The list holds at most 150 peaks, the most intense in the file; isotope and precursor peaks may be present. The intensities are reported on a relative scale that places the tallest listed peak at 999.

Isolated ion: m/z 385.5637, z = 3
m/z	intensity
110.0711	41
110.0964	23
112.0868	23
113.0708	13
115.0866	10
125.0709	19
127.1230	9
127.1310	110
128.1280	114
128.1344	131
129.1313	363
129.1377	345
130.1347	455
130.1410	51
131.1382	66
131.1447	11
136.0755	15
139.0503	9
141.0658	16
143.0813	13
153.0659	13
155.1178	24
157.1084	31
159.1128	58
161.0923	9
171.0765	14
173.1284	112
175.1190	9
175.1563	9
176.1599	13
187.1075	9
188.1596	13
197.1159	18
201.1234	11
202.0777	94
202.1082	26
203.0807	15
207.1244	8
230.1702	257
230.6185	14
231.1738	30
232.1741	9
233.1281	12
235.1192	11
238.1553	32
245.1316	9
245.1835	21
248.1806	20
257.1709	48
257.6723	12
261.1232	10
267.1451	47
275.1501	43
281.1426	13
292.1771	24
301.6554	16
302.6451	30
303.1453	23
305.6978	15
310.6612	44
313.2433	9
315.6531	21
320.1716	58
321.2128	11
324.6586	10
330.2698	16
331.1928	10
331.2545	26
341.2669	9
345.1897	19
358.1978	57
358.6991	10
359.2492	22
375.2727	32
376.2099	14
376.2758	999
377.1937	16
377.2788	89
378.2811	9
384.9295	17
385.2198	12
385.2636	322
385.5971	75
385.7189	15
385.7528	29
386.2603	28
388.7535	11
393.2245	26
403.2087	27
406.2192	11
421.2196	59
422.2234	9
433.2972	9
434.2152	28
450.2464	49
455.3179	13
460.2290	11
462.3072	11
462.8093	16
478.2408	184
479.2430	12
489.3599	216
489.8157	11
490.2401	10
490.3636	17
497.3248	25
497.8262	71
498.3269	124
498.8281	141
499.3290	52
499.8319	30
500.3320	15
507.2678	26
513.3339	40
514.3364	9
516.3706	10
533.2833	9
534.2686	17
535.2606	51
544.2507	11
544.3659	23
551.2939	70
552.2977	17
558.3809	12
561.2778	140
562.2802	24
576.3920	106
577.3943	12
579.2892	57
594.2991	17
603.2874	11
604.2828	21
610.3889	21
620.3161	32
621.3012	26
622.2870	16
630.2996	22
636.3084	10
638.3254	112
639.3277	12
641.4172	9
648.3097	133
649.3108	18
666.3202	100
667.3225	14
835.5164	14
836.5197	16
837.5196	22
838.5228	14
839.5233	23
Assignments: 112.0868: Imm-R-17 | 127.1230: tag reporter | 127.1310: tag reporter | 128.1280: tag reporter | 128.1344: tag reporter | 129.1313: tag reporter | 129.1377: tag reporter | 130.1347: tag reporter | 130.1410: tag reporter | 131.1382: tag reporter | 131.1447: tag reporter | 136.0755: Imm-Y | 173.1284: int SL-28 | 201.1234: int SL | 202.1082: b3-18(2+) | 230.1702: tag ion | 230.6185: b4-18(2+) | 231.1738: tag ion isotope | 245.1835: y2(2+) | 281.1426: b5-18(2+) | 292.1771: a2 | 320.1716: b2 | 324.6586: b6-18(2+) | 359.2492: y1-17 | 376.2758: y1 | 377.2788: y1 isotope | 378.2811: y1 2nd isotope | 393.2245: a3 | 403.2087: b3-18 | 421.2196: b3 | 422.2234: b3 isotope | 450.2464: a4 | 460.2290: b4-18 | 478.2408: b4 | 479.2430: b4 isotope | 489.3599: y2 | 490.3636: y2 isotope | 551.2939: a5 | 552.2977: a5 isotope | 558.3809: y3-18 | 561.2778: b5-18 | 562.2802: b5-18 isotope | 576.3920: y3 | 577.3943: y3 isotope | 579.2892: b5 | 638.3254: a6 | 639.3277: a6 isotope | 648.3097: b6-18 | 649.3108: b6-18 isotope | 666.3202: b6 | 667.3225: b6 isotope | 835.5164: y6
Candidates:
1. RYTGTSLK(tmt) [0.99]
PTMs: a TMT 6/10/11-plex tag on K8; Matched intensity: 65%; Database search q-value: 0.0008; Source protein: Small ribosomal subunit protein bS18 (rpsR, A0A1Z3W0Y0); Protein positions: 67-74; Precursor neutral mass: 1153.669 Da; Order taken from the database: R1-Y2

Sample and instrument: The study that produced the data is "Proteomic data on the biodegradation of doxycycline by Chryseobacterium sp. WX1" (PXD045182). The sample was obtained from Chryseobacterium sp. P567. Experimental condition: strain: WX1; material: cells; time: 24 h; medium: doxycycline degradation medium. Digestion was done with trypsin. Instrument: Orbitrap Exploris 480, HCD.